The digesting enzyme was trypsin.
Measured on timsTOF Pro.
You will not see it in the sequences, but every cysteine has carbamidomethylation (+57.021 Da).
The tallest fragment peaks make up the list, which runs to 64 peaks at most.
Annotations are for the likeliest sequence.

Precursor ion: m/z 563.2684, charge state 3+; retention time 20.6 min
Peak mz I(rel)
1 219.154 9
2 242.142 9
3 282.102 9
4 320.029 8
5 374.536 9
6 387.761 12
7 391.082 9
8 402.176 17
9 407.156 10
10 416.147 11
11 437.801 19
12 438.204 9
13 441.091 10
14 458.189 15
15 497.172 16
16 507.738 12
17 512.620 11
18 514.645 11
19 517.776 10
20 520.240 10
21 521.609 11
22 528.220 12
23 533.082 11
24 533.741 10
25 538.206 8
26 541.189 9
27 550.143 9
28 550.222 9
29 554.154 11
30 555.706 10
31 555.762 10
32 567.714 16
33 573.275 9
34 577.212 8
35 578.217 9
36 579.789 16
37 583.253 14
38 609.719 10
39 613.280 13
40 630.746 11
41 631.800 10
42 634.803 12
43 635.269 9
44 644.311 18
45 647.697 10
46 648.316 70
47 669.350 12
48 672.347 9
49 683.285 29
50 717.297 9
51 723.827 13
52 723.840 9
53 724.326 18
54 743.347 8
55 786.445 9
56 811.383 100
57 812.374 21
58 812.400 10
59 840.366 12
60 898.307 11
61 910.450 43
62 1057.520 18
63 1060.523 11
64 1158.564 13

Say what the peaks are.
402.176  b4
579.789  y10²⁺
613.280  b6-H2O
634.803  y11-H2O²⁺
648.316  y6
723.840  y12²⁺
811.383  y7
910.450  y8
1057.520  y9
1158.564  y10

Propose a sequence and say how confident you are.
- AGLCQTFVYGGCRAK: 99%

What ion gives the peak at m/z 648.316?
The peak at m/z 648.316 belongs to y6, i.e. the last 6 residues (GGCRAK), charge 1+.

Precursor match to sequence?
The calculated m/z equals 563.2730; accordingly, the error equals -8.1 ppm.

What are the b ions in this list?
b4.

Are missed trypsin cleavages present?
The chain stayed uncut after R13, which makes 1.